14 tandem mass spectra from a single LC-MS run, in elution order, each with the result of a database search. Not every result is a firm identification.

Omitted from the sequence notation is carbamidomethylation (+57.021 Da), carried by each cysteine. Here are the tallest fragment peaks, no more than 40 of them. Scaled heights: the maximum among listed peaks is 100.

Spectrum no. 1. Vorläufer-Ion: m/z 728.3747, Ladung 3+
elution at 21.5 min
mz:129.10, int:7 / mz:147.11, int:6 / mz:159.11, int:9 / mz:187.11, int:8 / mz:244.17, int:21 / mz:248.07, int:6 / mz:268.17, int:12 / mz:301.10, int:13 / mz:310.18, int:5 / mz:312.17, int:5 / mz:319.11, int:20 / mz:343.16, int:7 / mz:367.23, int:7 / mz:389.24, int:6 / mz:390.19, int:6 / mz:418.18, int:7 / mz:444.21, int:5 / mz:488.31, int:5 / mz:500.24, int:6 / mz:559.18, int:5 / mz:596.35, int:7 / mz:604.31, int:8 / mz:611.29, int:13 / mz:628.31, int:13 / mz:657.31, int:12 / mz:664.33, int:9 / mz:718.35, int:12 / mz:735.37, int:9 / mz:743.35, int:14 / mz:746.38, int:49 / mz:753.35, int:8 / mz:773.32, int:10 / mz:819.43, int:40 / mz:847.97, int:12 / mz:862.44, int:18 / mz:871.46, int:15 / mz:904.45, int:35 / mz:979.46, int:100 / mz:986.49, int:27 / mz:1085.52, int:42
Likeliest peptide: CSAVAPAVVTQIDQGAQKDPK 0.90
Share of listed intensity explained: 30%
Observed mass: 2182.102 Da
Order not shown by the fragments: C1-S2, A5-A7, V8-I12, Q14-D19
Assigned peaks: 904.45 = b18-NH3^2+ | 986.49 = y9 | 244.17 = y2 | 319.11 = b3 | 871.46 = y8 | 301.10 = b3-H2O | 657.31 = b7 | 268.17 = internal VAP | 367.23 = internal PAVV | 418.18 = b4 | 129.10 = y1-H2O | 248.07 = b2 | 147.11 = y1

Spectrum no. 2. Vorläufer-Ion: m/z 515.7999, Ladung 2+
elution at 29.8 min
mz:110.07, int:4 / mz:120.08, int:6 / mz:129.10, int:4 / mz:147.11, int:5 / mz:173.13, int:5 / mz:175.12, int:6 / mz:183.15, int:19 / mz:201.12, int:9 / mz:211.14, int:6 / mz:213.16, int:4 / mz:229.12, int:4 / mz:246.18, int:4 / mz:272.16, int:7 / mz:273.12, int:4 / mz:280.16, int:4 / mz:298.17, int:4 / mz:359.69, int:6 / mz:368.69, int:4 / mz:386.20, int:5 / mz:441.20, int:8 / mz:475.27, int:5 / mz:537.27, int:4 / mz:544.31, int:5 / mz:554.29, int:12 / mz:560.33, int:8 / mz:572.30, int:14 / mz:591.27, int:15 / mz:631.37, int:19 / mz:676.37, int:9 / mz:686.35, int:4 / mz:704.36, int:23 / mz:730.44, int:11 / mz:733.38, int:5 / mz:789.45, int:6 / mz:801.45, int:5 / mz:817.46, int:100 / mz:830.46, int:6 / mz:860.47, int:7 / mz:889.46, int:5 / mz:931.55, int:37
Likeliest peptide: VAALEVGLMK 0.75
Observed mass: 1029.585 Da
Assigned peaks: 676.37 = y6 | 860.47 = y8 | 789.45 = y7 | 147.11 = y1 | 129.10 = y1-H2O

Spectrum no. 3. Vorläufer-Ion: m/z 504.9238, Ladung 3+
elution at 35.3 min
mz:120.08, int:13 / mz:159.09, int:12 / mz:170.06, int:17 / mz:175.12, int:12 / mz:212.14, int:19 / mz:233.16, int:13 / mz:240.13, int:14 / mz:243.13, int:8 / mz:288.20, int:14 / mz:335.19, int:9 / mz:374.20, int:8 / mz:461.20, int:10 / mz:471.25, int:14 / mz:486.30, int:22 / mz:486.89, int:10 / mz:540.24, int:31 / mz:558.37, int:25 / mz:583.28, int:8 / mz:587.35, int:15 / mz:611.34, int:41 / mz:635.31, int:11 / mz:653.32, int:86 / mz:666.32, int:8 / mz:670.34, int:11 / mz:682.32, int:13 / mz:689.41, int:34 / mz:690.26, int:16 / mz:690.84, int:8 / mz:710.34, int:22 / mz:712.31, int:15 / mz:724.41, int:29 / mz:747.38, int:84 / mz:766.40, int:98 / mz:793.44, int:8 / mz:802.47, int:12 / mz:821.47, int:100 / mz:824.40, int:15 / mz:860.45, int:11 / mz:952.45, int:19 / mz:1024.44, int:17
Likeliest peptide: not identified
Observed mass: 1511.750 Da

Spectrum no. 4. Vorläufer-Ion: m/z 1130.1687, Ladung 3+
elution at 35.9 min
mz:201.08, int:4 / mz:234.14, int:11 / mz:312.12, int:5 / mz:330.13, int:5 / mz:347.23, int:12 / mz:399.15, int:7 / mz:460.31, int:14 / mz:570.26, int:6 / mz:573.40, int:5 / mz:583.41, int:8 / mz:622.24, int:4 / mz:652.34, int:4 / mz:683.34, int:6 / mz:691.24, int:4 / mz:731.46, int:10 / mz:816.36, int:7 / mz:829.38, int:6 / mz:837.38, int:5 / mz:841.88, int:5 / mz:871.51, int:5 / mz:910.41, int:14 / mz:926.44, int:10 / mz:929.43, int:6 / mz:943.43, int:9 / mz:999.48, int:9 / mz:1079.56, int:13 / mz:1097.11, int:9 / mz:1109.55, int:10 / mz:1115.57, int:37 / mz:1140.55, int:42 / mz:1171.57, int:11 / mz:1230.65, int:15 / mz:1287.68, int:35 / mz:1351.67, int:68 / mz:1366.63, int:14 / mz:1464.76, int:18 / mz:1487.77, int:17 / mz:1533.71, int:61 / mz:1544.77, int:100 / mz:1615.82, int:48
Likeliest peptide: not identified
Observed mass: 3387.484 Da

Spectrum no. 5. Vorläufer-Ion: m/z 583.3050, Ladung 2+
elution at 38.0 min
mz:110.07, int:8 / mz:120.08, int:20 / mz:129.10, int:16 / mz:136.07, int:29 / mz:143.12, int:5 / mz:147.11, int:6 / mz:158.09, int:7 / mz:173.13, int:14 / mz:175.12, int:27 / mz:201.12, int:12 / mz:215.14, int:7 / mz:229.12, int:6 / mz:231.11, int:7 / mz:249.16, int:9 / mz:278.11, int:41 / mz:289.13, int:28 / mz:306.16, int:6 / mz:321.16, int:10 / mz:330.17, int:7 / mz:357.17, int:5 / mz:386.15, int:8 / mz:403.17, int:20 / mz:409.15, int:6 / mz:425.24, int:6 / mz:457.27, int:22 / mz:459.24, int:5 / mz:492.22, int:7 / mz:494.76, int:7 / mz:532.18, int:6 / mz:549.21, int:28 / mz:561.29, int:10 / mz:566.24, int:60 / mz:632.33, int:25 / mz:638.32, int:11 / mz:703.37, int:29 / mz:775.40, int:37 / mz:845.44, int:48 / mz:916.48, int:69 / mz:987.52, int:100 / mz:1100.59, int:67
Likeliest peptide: not identified
Observed mass: 1164.595 Da

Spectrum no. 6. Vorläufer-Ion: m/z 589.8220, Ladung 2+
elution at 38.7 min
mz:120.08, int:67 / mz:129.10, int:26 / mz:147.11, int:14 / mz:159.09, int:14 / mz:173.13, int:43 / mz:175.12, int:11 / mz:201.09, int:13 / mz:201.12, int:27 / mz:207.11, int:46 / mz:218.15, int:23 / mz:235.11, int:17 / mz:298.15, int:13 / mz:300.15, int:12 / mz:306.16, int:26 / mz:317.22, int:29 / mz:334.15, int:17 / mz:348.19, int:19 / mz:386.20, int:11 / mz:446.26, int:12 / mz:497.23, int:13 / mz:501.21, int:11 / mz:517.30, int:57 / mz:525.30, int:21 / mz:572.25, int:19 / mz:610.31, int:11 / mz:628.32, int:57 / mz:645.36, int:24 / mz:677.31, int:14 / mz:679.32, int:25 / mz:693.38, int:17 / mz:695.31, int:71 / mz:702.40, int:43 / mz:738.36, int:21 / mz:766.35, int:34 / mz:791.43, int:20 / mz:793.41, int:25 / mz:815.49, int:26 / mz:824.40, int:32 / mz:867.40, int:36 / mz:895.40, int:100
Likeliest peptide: SFELSNALLGK 0.80
Observed mass: 1177.629 Da
Assigned peaks: 120.08 = F immonium | 207.11 = a2 | 702.40 = y7 | 317.22 = y3 | 129.10 = y1-H2O | 815.49 = y8 | 235.11 = b2 | 147.11 = y1 | 386.20 = internal LSNA

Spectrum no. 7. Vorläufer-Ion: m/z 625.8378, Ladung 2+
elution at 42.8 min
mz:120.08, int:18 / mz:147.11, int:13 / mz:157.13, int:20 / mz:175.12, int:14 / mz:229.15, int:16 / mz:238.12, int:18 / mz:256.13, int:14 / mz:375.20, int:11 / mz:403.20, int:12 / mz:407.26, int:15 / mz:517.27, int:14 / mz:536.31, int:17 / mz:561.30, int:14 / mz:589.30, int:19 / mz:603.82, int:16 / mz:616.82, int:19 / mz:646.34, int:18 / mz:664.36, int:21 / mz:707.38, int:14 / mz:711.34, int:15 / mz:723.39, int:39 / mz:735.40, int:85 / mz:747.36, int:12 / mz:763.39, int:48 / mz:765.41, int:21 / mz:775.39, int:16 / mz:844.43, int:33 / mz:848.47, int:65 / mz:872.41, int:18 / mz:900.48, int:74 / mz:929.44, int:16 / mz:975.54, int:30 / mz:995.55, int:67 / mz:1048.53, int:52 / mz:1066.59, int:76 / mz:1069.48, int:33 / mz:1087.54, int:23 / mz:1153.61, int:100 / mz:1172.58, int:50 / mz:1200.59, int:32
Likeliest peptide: unidentified
Observed mass: 1249.661 Da

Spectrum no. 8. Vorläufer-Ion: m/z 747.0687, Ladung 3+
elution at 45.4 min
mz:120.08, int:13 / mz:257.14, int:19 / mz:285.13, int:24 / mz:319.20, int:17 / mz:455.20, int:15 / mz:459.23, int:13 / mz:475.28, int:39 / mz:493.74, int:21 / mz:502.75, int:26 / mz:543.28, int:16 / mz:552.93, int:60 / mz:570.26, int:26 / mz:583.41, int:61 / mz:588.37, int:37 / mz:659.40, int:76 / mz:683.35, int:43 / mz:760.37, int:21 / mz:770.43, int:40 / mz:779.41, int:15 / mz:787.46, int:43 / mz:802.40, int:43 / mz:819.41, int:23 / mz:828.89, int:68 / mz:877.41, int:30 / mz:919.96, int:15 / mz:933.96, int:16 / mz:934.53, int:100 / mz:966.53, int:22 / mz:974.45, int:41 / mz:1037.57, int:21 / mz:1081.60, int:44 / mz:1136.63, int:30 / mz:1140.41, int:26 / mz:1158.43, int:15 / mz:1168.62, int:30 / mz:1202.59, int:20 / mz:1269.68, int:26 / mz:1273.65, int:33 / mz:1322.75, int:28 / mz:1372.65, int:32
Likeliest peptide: no reliable match
Observed mass: 2238.184 Da

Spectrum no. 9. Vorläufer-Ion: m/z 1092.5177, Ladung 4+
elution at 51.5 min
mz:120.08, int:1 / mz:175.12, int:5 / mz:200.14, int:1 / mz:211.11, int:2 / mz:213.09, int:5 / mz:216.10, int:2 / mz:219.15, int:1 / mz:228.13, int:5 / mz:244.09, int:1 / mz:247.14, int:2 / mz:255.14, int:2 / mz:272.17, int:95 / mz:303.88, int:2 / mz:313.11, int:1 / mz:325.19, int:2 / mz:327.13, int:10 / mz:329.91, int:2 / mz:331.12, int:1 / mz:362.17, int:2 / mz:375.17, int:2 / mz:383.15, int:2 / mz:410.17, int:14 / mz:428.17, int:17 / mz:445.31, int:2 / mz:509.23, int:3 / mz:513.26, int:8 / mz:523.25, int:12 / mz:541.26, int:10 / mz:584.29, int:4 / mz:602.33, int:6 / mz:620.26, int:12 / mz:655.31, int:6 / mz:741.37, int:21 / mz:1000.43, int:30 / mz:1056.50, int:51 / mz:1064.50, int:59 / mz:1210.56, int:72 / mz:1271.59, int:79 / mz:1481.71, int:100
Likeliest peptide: LNPDNTISETEFGWDVDHNVIFVDQPINTGFSYSKDPR 0.60
Observed mass: 4366.042 Da
Assigned peaks: 1481.71 = y13 | 272.17 = y2 | 1271.59 = y11 | 1056.50 = y9 | 741.37 = y13^2+ | 428.17 = internal PDNT | 541.26 = internal PDNTI | 327.13 = internal NPD | 602.33 = y5 | 655.31 = b6 | 213.09 = internal PD | 228.13 = b2 | 175.12 = y1 | 255.14 = y2-NH3 | 247.14 = internal FV | 211.11 = b2-NH3 | 325.19 = b3 | 216.10 = internal NT | 200.14 = a2 | 331.12 = internal DNT | 313.11 = internal DNT-H2O | 120.08 = F immonium | 244.09 = internal DQ | 219.15 = internal FV-CO

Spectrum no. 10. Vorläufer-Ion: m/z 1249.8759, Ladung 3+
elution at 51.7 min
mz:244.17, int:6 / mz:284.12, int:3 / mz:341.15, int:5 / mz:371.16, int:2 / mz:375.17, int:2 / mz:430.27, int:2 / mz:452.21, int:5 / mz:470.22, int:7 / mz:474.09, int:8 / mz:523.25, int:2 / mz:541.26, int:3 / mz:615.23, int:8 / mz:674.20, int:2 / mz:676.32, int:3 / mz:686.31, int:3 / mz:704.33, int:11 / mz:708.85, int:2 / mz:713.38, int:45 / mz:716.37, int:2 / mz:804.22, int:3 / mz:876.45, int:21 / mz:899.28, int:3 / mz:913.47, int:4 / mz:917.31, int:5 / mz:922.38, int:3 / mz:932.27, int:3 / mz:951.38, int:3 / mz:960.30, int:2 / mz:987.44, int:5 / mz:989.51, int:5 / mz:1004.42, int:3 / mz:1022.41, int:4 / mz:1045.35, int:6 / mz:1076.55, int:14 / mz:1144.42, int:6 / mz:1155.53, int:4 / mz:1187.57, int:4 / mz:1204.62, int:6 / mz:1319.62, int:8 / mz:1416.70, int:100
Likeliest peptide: not identified
Observed mass: 3746.606 Da

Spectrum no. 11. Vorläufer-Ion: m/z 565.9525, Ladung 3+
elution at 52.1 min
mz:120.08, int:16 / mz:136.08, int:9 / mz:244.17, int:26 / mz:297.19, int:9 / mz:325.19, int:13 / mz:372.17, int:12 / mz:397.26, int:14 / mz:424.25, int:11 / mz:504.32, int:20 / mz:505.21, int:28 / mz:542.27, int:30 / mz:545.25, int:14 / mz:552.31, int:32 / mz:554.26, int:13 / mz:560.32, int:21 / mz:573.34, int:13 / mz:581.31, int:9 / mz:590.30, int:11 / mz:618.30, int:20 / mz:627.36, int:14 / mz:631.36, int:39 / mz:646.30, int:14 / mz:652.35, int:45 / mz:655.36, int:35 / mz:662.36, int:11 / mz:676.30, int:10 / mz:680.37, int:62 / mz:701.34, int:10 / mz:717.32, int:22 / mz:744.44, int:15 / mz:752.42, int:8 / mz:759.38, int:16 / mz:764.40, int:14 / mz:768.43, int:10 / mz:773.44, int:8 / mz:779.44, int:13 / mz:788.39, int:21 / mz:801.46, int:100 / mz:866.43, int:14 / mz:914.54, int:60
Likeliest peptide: DKFYYIDVFNFPK 0.70
Observed mass: 1694.836 Da
Assigned peaks: 652.35 = y5 | 244.17 = y2 | 717.32 = b5 | 120.08 = F immonium | 866.43 = y7 | 554.26 = b4 | 136.08 = Y immonium

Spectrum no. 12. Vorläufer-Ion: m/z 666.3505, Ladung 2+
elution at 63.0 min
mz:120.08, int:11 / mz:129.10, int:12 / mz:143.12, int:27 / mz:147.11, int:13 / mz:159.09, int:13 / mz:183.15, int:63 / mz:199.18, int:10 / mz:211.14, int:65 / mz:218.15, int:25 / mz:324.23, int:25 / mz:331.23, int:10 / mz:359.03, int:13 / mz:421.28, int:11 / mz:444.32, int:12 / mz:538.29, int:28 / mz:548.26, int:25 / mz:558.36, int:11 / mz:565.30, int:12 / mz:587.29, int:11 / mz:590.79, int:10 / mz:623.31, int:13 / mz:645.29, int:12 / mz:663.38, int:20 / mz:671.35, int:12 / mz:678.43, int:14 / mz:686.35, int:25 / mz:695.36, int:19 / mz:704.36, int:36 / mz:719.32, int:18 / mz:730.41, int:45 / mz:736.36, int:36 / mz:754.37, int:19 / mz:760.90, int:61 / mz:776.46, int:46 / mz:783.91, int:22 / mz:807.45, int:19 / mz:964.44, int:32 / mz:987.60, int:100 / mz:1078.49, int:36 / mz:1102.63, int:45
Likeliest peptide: no reliable match
Observed mass: 1330.686 Da

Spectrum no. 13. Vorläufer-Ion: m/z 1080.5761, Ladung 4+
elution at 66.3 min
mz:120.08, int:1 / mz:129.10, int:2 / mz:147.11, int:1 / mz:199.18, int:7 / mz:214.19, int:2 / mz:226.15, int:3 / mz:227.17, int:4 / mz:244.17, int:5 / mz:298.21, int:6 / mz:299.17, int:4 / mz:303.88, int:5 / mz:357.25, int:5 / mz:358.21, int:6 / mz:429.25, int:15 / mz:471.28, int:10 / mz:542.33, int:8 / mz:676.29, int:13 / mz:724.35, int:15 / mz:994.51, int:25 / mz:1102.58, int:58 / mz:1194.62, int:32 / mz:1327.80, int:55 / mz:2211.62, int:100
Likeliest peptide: LIAFKPFSSAADSLEQINAISESQLTDDLKQFLQVNLPK 0.60
Observed mass: 4318.275 Da
Assigned peaks: 1102.58 = b21^2+ | 1327.80 = y11 | 471.28 = y4 | 199.18 = a2 | 298.21 = b3 | 244.17 = y2 | 357.25 = y3 | 227.17 = b2 | 299.17 = internal INA | 226.15 = y2-H2O | 129.10 = y1-H2O | 120.08 = F immonium | 147.11 = y1

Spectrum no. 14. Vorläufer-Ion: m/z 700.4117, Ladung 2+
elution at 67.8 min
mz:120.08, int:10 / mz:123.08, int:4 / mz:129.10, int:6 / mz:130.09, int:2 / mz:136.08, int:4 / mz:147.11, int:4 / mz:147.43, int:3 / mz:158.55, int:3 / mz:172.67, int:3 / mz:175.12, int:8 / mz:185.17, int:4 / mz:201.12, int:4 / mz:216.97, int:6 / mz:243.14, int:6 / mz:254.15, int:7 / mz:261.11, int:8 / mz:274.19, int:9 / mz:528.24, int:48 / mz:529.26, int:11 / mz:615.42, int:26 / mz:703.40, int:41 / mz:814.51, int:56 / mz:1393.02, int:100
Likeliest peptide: unassigned
Observed mass: 1398.809 Da

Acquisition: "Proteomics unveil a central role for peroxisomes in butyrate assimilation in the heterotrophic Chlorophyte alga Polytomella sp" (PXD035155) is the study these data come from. This sample is of Polytomella sp. SAG 198.80 origin. The study asks which metabolic pathways let the non-photosynthetic green alga Polytomella sp. assimilate butyrate, a volatile fatty acid found in dark fermentation effluents. Cells were grown on acetate or butyrate at 1 gC/L, sampled in exponential phase and compared by label-free quantitative proteomics, with three biological replicates per carbon source. Recorded for this sample: strain: SAG 198.80; material: cells; medium: HAP medium with acetate (1 gC/L); time: exponential growth phase. For digestion, trypsin was used. Mass spectrometer used: Q Exactive HF.